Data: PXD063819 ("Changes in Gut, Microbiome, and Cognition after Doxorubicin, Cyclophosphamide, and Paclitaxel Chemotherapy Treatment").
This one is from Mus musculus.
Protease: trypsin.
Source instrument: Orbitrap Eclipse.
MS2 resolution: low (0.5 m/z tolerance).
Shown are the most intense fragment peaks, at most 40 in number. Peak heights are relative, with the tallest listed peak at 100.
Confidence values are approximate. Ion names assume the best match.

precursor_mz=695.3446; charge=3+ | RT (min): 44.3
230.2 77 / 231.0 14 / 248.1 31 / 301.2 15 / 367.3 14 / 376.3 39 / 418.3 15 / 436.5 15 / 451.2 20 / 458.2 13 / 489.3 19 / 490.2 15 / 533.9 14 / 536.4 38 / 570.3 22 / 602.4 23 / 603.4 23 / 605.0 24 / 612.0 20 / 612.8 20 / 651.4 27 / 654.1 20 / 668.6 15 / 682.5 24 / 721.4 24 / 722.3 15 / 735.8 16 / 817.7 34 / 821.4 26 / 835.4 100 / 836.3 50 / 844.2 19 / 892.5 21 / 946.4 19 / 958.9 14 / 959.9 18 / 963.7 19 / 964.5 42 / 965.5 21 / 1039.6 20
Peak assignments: 376.3 [y_1 +K[+229.1629]]; 536.4 [y_2 +C[+57.0215]]; 651.4 [y_3 +D]; 821.4 [y_5 +GI]; 892.5 [y_6 +A]; 1039.6 [y_7 +F]; 682.5 [y_10^2 +NPL]; 721.4 [b_4]; 835.4 [b_5 +N]; 836.3 [b_5+i]
Potential peptides:
1. [+229.1629]-C[+57.0215]SEDNPLFAGIDC[+57.0215]K[+229.1629]	very high, 99%
Formula: C83[13C]8H144N20[15N]2O29S2
Theoretical neutral mass: 2083.0120 Da
Precursor mass error: -0.0 ppm
Matched intensity: 36%
Backbone bonds with an ion: 8 of 13
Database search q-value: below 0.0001
Protein: Sarcoplasmic/endoplasmic reticulum calcium ATPase 3 (Atp2a3, Q64518)
Position in protein: 876-889
Taxon: Mus musculus
Precursor neutral mass: 2083.012 Da
Order not fixed by the main ion series: C1-D4, P6-L7, G10-I11